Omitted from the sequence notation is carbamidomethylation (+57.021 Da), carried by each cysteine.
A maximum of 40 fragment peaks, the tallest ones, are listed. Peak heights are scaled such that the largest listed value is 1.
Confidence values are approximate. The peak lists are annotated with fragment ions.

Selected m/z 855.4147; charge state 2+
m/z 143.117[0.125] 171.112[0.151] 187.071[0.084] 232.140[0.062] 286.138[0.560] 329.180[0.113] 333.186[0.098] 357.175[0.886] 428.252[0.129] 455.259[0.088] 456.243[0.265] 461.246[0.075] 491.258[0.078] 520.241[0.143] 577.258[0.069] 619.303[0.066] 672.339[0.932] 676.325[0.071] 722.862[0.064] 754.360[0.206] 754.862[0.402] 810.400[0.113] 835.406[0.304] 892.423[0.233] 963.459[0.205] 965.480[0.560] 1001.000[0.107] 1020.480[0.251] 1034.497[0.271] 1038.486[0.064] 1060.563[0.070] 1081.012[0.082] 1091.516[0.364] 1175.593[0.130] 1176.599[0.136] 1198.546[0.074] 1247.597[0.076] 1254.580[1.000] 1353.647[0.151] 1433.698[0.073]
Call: unassigned

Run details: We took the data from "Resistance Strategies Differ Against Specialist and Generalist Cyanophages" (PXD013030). Experimental condition: organism: Synechococcus; treatment: cyanophage infection. enzyme=trypsin. MS2 spectra: HCD, acquired on Q Exactive.